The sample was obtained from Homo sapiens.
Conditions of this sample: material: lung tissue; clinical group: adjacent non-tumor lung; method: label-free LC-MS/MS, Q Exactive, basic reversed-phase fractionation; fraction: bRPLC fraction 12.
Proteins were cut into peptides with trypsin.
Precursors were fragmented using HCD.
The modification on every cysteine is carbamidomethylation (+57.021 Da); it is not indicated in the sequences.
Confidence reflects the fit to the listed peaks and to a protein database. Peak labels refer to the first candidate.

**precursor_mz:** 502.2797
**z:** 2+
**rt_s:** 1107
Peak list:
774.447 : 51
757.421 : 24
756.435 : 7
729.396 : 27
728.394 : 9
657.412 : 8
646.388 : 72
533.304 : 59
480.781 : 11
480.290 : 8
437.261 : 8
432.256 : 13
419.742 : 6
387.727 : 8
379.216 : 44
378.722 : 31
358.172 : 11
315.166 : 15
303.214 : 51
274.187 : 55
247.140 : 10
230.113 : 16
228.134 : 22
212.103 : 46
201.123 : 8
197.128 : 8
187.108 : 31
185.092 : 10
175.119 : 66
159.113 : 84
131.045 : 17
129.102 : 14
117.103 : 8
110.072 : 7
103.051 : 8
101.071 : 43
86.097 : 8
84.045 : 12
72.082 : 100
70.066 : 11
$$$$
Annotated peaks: 175.12 y1 +R, 303.21 y2 +K, 432.26 y3 +E, 533.30 y4 +T, 646.39 y5 +L, 774.45 y6 +Q, 387.73 y6++, 437.26 y7++ +V, 131.05 b1 +(carb)-S, 230.11 b2 +V, 358.17 b3 +Q, 756.44 y6-H2O, 757.42 y6-NH3, 378.72 y6-H2O++, 379.22 y6-NH3++, 212.10 b2-H2O, 103.05 a1, 228.13 internal-VQ, 72.08 imm. V, 84.05 imm. E-H2O, 86.10 imm. L/I, 101.07 imm. Q
Best match: (carb)-SVQLTEKR (99%)
Modifications: carbamylation on the N-terminus; Chemical formula: C41H74N14O15; Theoretical neutral mass: 1002.5458 Da; Explained intensity: 68%; Protein match: Complement C3 (C3, P01024); Residues: 672-679; Species: Homo sapiens; Observed mass: 1002.545 Da